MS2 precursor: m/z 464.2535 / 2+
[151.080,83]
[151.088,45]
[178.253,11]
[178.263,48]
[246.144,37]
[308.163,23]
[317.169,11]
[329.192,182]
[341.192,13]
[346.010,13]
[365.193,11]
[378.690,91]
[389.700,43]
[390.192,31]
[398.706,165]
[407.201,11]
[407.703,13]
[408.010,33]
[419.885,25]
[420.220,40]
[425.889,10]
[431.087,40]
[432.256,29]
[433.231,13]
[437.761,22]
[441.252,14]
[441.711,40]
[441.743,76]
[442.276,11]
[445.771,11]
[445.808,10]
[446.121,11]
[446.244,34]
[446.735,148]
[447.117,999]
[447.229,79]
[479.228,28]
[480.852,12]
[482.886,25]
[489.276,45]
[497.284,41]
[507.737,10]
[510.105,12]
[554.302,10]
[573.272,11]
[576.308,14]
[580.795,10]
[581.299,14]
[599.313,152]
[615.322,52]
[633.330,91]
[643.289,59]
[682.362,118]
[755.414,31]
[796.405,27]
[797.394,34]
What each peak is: y2 246.144 | y6 599.313 | y7 755.414 | b3 329.192 | b5 497.284 | b6 554.302 | b7 682.362 | b8 796.405 | b8²⁺ 398.706 | y8-NH3²⁺ 420.220 | b8-H2O²⁺ 389.700 | b8-NH3²⁺ 390.192
First choice: ATRPAGQNL
Assignment confidence: 99%
PTMs: none
Precursor mass error: -1.0 ppm
Matched intensity: 27%
Bond coverage: 6 of 8
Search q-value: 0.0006
Source protein: PH-interacting protein (PHIP, Q8WWQ0)
Location: 407-415
Precursor neutral mass: 926.492 Da

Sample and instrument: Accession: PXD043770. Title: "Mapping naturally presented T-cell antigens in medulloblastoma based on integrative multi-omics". Source species: Homo sapiens. Experimental condition: material: brain tumor tissue; clinical group: medulloblastoma; extract: HLA class I immunoprecipitation (W6/32). No protease digestion was performed before the peptides were measured. The fragmentation method was CID, and the measurements were made on Orbitrap Fusion Lumos.